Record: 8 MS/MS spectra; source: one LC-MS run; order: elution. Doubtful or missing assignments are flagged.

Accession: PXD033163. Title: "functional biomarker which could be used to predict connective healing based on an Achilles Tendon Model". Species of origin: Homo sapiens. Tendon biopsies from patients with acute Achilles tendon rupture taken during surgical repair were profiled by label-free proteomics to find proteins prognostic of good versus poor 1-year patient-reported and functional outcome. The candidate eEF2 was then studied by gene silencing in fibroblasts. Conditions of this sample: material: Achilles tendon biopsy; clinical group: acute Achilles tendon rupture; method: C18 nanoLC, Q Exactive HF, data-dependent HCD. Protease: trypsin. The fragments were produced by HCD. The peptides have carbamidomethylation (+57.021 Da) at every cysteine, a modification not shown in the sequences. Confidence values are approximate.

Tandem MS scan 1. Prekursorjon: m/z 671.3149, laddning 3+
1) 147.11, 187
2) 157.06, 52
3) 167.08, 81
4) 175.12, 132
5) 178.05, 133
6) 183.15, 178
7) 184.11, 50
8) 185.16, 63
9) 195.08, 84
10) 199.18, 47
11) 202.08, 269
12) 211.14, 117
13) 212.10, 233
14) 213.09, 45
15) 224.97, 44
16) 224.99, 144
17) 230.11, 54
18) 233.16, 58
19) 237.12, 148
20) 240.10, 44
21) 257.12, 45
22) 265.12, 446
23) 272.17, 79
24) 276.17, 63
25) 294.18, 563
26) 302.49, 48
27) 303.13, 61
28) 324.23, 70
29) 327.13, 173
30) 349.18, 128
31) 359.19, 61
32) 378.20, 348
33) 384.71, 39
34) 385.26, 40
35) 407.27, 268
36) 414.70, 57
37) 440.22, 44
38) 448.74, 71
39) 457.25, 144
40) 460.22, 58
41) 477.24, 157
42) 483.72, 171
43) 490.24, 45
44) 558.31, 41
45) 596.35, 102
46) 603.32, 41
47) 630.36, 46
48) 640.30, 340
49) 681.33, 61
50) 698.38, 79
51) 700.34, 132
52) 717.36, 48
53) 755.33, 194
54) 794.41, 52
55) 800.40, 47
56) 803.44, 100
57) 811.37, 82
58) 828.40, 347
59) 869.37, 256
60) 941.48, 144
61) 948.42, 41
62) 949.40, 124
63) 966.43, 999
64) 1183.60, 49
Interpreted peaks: no ion series assigned
Peptide: no reliable match

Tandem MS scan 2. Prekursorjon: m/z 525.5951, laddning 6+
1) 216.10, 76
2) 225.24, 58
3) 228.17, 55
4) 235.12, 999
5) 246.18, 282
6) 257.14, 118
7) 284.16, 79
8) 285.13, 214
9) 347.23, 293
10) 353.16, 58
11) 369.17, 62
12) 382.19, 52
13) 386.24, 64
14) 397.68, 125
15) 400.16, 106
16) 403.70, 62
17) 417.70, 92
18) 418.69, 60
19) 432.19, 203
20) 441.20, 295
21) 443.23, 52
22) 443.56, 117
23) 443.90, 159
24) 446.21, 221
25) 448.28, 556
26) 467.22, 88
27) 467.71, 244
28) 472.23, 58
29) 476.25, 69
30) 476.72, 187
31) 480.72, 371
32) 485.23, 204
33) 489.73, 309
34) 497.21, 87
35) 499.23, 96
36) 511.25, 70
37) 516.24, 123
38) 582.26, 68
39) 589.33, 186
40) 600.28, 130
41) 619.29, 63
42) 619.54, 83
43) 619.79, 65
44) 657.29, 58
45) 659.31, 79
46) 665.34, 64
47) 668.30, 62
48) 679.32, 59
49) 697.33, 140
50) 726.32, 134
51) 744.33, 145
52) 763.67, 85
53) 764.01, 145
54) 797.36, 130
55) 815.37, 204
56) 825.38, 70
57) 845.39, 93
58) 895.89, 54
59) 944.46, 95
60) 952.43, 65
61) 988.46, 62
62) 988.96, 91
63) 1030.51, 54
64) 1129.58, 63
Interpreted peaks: 246.18 is y2; 347.23 is y3; 448.28 is y4; 1030.51 is b8; 1129.58 is b9; 988.46 is b16²⁺; 659.31 is b16³⁺; 825.38 is b20³⁺; 228.17 is y2-H2O; 988.96 is b16²⁺+i
Peptide: GKWERPFEVKDTEEEDFHVDQVTTVK
Conf.: good
Mass error: +3.8 ppm; Species: Homo sapiens

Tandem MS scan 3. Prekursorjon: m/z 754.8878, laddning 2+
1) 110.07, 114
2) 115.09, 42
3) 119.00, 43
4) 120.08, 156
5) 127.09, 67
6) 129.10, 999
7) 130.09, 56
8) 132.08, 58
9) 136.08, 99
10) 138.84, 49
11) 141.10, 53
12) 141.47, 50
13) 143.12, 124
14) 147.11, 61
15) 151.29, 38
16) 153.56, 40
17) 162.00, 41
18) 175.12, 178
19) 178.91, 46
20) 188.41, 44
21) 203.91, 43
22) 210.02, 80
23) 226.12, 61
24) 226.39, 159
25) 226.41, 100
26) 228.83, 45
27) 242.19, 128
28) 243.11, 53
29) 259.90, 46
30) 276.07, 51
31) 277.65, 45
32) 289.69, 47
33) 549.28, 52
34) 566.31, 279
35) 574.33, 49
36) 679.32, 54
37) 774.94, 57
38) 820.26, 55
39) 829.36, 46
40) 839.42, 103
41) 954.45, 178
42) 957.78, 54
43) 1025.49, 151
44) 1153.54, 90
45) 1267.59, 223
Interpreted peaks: 175.12 is y1; 566.31 is y4; 839.42 is y6; 954.45 is y7; 1025.49 is y8; 1153.54 is y9; 1267.59 is y10; 242.19 is b2; 549.28 is y4-NH3; 120.08 is immonium F
Peptide: IKNQADCIPFFR
Conf.: firm
Mass error: +0.3 ppm; Species: Homo sapiens

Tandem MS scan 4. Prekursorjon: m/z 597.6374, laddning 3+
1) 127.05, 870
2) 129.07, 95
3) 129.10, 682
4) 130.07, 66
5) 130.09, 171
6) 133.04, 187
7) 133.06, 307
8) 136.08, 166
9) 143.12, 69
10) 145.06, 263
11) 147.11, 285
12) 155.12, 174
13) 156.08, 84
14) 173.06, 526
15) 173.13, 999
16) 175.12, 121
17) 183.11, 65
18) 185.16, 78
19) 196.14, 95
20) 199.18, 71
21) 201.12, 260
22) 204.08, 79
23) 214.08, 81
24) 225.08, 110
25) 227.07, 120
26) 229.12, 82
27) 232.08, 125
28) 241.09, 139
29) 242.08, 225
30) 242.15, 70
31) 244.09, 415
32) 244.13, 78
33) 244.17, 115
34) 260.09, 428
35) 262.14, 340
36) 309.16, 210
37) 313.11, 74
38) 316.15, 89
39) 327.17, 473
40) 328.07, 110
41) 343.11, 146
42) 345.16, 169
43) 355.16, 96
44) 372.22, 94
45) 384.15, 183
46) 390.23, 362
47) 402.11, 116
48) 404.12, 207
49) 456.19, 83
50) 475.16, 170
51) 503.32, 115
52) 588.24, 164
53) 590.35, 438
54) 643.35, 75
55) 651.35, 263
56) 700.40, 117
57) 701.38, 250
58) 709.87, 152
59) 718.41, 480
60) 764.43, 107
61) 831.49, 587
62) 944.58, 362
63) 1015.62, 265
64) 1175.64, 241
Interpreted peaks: 147.11 is y1; 262.14 is y2; 390.23 is y3; 503.32 is y4; 590.35 is y5; 718.41 is y6; 831.49 is y7; 944.58 is y8; 1015.62 is y9; 1175.64 is y10; 709.87 is y12²⁺; 173.06 is b2; 260.09 is b3; 129.10 is y1-H2O; 130.09 is y1-NH3; 244.13 is y2-H2O; 372.22 is y3-H2O; 700.40 is y6-H2O; 701.38 is y6-NH3; 643.35 is y11-H2O²⁺; 242.08 is b3-H2O; 355.16 is b4-H2O; 145.06 is a2; 173.13 is int SI-CO; 183.11 is int SI-H2O; 201.12 is int SI; 204.08 is int CA-CO; 229.12 is int ID; 232.08 is int CA; 242.15 is int IQ; 244.09 is int DQ; 316.15 is int DSI; 345.16 is int CAL; 404.12 is int DQC; 475.16 is int DQCA; 133.04 is immonium C(cam)
Peptide: GDSIDQCALIQSIKDK
Conf.: firm
Mass error: +1.3 ppm; Species: Homo sapiens

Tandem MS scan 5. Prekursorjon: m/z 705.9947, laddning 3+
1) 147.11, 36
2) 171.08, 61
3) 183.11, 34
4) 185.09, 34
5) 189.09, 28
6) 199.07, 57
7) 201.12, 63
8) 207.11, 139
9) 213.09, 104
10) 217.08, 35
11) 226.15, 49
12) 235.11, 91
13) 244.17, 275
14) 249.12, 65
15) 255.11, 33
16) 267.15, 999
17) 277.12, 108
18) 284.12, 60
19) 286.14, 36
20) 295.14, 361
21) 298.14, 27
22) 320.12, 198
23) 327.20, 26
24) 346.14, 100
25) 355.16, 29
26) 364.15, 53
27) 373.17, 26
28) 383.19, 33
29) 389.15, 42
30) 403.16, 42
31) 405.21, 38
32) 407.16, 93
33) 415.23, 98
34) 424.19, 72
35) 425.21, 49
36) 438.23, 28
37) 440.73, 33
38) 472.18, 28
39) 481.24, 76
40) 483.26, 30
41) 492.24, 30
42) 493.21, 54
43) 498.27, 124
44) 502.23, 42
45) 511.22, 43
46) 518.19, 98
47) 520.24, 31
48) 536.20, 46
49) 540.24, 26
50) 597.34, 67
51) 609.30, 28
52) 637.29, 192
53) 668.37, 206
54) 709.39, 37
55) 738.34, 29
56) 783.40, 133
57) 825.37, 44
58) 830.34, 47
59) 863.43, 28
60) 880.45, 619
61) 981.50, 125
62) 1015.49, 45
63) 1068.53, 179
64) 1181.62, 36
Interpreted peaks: no ion series assigned
Peptide: none found

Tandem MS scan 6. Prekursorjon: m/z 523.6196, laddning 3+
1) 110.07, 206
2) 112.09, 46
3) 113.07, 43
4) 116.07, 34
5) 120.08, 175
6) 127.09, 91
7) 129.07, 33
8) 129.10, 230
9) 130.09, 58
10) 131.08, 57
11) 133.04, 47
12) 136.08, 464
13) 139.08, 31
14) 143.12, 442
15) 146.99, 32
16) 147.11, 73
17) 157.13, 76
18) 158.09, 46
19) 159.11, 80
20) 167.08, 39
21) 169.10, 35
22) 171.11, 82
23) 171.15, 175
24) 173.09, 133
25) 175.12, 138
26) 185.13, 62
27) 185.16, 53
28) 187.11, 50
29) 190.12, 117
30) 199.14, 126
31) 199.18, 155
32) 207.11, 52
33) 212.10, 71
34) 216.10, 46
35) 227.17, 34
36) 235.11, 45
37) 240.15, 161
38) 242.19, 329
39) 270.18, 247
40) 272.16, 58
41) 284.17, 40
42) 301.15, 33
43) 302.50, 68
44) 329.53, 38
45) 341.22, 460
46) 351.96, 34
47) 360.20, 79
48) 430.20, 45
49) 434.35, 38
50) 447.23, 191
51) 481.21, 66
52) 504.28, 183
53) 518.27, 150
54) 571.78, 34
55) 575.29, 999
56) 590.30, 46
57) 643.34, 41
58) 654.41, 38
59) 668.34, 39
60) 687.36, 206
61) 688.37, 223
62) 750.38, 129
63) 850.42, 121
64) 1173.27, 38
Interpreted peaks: no ion series assigned
Peptide: not identified

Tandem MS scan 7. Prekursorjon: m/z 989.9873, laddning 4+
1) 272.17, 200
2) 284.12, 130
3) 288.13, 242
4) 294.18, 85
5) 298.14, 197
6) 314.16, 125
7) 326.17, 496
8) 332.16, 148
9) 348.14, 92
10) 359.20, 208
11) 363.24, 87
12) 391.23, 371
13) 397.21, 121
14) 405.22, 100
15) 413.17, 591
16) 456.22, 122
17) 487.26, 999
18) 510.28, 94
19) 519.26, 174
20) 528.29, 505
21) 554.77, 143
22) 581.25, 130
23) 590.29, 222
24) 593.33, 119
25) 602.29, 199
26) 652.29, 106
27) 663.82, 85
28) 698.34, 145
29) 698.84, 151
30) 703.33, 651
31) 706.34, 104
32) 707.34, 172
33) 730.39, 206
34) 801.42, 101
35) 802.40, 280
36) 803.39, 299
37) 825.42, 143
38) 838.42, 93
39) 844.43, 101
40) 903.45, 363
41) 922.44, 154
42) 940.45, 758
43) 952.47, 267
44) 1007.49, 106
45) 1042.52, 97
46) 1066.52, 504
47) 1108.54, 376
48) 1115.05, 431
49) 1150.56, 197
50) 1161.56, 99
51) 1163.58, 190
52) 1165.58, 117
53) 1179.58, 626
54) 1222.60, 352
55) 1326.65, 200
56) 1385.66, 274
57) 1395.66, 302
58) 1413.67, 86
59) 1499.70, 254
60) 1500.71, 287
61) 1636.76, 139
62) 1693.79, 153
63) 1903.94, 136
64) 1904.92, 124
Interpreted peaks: 272.17 is y2; 359.20 is y3; 487.26 is y4; 602.29 is y5; 703.33 is y6; 802.40 is y7; 903.45 is y8; 1066.52 is y9; 1165.58 is y10; 1222.60 is y11; 1385.66 is y12; 1499.70 is y13; 1636.76 is y14; 1693.79 is y15; 952.47 is y17²⁺; 1115.05 is y20²⁺; 1150.56 is y21²⁺; 528.29 is b5; 825.42 is b8; 940.45 is b9; 519.26 is b10²⁺; 1108.54 is b11; 554.77 is b11²⁺; 1179.58 is b12; 590.29 is b12²⁺; 1326.65 is b13; 663.82 is b13²⁺; 1413.67 is b14; 707.34 is b14²⁺; 314.16 is b3-H2O; 510.28 is b5-H2O; 922.44 is b9-H2O; 1161.56 is b12-H2O; 1395.66 is b14-H2O; 698.34 is b14-H2O²⁺; 284.12 is int DPA; 294.18 is int PPV; 298.14 is int PAE; 326.17 is int PLD; 332.16 is int SML; 391.23 is int PPPV; 397.21 is int VPAE; 405.22 is int PLGH; 413.17 is int PAED; 581.25 is int PAEDPA; 593.33 is int PLDPLG; 698.84 is b14-H2O²⁺+i; 1500.71 is y13+i
Peptide: HPPPVPAEDPAAFSMLAPLDPLGHNYGVYTVTDQSPR
Conf.: firm
Mass error: -0.1 ppm; Species: Homo sapiens

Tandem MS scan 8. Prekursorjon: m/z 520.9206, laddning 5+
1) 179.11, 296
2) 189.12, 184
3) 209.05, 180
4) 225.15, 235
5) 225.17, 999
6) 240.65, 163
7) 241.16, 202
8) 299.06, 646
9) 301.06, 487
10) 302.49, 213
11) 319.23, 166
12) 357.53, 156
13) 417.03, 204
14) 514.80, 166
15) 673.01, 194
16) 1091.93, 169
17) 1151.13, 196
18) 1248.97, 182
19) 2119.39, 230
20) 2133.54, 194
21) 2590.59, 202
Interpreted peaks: no ion series assigned
Peptide: none found